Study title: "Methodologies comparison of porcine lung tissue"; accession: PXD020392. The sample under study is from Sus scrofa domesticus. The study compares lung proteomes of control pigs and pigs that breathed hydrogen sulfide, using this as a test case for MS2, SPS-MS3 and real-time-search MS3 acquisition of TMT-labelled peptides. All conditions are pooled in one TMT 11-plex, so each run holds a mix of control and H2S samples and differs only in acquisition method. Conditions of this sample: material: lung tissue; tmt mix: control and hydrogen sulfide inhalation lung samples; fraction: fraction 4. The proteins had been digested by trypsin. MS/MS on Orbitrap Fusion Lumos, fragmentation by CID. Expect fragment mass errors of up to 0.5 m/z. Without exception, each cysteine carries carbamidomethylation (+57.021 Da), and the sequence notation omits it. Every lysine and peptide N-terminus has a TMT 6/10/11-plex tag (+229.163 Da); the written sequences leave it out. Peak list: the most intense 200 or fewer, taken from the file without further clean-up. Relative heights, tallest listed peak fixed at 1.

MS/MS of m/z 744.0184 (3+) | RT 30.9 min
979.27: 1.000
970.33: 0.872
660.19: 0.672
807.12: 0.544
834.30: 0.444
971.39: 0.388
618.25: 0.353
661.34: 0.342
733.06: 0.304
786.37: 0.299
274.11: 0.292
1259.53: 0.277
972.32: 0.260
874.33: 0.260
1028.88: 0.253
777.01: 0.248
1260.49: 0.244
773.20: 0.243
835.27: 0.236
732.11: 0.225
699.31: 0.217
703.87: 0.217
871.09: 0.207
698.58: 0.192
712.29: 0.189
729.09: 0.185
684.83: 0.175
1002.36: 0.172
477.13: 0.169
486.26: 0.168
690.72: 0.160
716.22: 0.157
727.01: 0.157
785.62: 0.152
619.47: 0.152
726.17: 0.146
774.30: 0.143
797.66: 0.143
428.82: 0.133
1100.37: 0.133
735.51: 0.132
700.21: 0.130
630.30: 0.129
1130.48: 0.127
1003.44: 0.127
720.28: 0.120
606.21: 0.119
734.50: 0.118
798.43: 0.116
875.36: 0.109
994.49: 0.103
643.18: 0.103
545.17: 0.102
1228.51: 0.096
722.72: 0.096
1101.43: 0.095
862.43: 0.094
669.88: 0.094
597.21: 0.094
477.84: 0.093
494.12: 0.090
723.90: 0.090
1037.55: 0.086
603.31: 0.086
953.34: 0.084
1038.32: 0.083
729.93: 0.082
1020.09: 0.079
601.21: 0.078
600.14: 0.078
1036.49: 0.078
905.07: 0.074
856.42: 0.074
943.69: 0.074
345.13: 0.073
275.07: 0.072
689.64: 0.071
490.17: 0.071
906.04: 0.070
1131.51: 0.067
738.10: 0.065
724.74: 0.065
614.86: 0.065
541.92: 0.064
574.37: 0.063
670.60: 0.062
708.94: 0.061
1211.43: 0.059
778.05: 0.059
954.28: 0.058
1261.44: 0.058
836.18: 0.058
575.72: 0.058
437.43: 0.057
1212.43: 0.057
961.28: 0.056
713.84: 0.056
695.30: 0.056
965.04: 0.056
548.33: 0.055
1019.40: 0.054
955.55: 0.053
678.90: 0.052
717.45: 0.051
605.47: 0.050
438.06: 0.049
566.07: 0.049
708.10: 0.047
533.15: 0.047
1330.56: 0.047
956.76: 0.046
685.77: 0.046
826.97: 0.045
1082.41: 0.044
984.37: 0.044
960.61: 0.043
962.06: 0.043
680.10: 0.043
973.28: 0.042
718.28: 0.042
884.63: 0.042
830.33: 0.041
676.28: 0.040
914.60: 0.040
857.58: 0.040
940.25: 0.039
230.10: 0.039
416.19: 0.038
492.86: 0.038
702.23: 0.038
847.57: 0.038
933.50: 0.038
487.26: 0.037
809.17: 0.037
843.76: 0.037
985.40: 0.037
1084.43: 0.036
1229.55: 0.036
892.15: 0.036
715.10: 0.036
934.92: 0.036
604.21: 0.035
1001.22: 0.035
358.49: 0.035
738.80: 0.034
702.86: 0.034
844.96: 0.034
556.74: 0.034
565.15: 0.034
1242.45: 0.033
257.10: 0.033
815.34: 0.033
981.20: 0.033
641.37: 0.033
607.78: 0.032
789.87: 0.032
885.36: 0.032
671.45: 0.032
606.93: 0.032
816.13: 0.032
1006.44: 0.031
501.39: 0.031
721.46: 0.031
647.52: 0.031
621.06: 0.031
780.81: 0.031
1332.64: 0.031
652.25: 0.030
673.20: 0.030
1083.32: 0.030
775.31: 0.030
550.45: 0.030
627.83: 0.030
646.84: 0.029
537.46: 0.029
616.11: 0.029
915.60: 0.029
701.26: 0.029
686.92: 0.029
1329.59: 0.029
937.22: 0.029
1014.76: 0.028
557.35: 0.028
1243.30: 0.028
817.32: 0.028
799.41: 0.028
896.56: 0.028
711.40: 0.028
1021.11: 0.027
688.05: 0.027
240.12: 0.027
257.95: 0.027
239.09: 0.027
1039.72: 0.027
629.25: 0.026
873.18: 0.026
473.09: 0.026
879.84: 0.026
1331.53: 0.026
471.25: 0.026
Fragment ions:
979.27	b15²⁺
970.33	b15-H2O²⁺ or b15-NH3²⁺
660.19	b4
807.12	b12²⁺
834.30	y7
618.25	y5
661.34	b4 M+1
274.11	y2
1259.53	b9
874.33	b6
1028.88	b16²⁺
1260.49	b9 M+1
773.20	b5
835.27	y7 M+1
871.09	b13²⁺
1002.36	b7
486.26	y8²⁺
716.22	y6-NH3
774.30	b5 M+1
1100.37	y9
630.30	b9²⁺
1130.48	b8
1003.44	b7 M+1
875.36	b6 M+1
545.17	b3
1228.51	y10
1101.43	y9 M+1
669.88	y11-H2O²⁺
953.34	y8-H2O
345.13	b1
490.17	y4
1131.51	b8 M+1
954.28	y8-H2O M+1
416.19	b2
1229.55	y10 M+1
Proposed peptide: DAEDLTQQEHTDQSEVR
Assignment confidence: 0.99
Calculated monoisotopic mass: 2229.0348 Da
Precursor mass error: -0.7 ppm
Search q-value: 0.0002